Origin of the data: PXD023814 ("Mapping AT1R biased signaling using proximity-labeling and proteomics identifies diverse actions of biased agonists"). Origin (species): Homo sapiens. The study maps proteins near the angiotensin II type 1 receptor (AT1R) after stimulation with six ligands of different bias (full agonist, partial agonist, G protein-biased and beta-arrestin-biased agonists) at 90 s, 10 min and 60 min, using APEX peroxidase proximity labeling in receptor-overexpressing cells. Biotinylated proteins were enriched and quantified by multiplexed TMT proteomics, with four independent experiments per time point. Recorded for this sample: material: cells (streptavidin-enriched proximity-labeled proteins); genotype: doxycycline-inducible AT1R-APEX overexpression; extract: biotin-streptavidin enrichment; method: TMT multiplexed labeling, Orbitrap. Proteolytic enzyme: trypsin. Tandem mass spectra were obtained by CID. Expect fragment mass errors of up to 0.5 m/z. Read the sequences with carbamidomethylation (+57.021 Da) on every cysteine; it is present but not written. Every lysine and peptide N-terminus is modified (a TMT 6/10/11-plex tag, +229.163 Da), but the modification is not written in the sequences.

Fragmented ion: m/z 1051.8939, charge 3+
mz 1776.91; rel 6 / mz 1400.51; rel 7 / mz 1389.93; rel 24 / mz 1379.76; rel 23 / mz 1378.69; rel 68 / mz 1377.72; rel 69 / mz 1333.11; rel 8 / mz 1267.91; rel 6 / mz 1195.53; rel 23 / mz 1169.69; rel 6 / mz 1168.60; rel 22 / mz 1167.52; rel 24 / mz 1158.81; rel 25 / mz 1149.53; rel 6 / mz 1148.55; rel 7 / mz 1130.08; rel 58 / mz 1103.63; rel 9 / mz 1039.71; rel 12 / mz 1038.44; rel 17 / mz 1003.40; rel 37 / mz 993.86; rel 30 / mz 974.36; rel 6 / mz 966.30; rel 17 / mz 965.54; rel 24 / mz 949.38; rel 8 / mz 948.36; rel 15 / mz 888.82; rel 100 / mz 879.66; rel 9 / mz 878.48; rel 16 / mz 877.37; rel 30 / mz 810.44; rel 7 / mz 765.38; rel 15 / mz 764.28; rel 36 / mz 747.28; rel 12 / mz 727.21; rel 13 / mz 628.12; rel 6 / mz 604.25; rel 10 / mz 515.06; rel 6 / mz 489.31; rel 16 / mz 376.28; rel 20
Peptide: YLLQYQEPIPCEQ(deam)LVTALCDIK, probable
PTMs: deamidation on Q13
Formula: C137[13C]8H231N29[15N]2O42S2
Precursor mass error: +1.8 ppm
Bond coverage: 11 of 21
Species: Homo sapiens
Precursor neutral mass: 3152.660 Da
Identified fragments: 376.28 (y1) | 489.31 (y2) | 604.25 (y3) | 747.28 (b4 or y4-NH3) | 764.28 (y4) | 765.38 (y4 isotope) | 877.37 (y5) | 878.48 (y5 isotope) | 888.82 (y13++) | 948.36 (y6) | 949.38 (y6 isotope) | 993.86 (y15++) | 1003.40 (b14++) | 1038.44 (b6) | 1103.63 (b16++) | 1130.08 (b17-H2O++) | 1148.55 (y8) | 1167.52 (b7) | 1168.60 (b7 isotope) | 1267.91 (y19++) | 1333.11 (b20++) | 1377.72 (b9) | 1378.69 (b9 isotope) | 1389.93 (b21++) | 1776.91 (y13)